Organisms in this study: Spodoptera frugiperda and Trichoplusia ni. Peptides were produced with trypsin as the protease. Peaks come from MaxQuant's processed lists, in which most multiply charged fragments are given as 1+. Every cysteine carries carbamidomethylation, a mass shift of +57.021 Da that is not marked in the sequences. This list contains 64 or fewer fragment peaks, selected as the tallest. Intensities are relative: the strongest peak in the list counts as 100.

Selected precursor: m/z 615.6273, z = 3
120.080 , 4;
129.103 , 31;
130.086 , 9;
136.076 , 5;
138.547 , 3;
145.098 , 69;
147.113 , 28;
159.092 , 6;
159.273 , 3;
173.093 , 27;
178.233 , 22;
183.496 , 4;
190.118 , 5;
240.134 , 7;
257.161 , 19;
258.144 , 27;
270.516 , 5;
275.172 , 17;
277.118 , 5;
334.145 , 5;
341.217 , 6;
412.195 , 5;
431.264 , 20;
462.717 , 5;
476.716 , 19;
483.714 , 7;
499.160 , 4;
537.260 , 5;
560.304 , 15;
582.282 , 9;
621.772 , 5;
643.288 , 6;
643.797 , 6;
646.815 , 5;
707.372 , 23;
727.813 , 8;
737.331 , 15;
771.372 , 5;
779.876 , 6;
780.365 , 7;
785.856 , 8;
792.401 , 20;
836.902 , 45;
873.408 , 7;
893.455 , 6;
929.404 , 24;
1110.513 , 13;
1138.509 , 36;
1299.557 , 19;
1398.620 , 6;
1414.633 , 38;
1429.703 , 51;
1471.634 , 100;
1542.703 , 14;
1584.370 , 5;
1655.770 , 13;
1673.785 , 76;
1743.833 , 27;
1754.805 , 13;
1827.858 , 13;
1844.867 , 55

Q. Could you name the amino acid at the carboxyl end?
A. K (lysine).

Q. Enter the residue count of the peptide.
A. Peptide length = 15 residues.

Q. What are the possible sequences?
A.
- TANEHRNEWFEGVQK 99%

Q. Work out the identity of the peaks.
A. 1471.634 [b12], 145.098 [a2], 1844.867 [p], 1429.703 [y11], 836.902 [y13(2+)], 1414.633 [b11], 1138.509 [b9], 129.103 [y1-H2O], 147.113 [y1], 258.144 [y2-NH3], 1743.833 [y14], 173.093 [b2], 707.372 [y6], 431.264 [y4], 476.716 [b8(2+)], 257.161 [y2-H2O], 275.172 [y2], 560.304 [y5], 1655.770 [y13-NH3], 1110.513 [a9], 130.086 [y1-NH3], 727.813 [b12-NH3(2+)], 785.856 [b13(2+)], 779.876 [y12(2+)], 893.455 [y7], 159.092 [immonium W], 643.288 [b10(2+)], 646.815 [y10(2+)], 412.195 [b7(2+)], 771.372 [y12-NH3(2+)], 277.118 [b5(2+)], 120.080 [immonium F]

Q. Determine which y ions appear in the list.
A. y1, y2, y4, y5, y6, y7, y10, y11, y12, y13 and y14.

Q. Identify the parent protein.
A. Uncharacterized protein LOC118263163 isoform X1 (LOC118263163, A0A9R0CVS5, Spodoptera frugiperda), residues 855 to 869; number of other genes with the same peptide: 2.

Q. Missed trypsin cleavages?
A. Count: 1. Location: after R6.

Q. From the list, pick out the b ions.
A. b2, b5, b7, b8, b9, b10, b11, b12 and b13.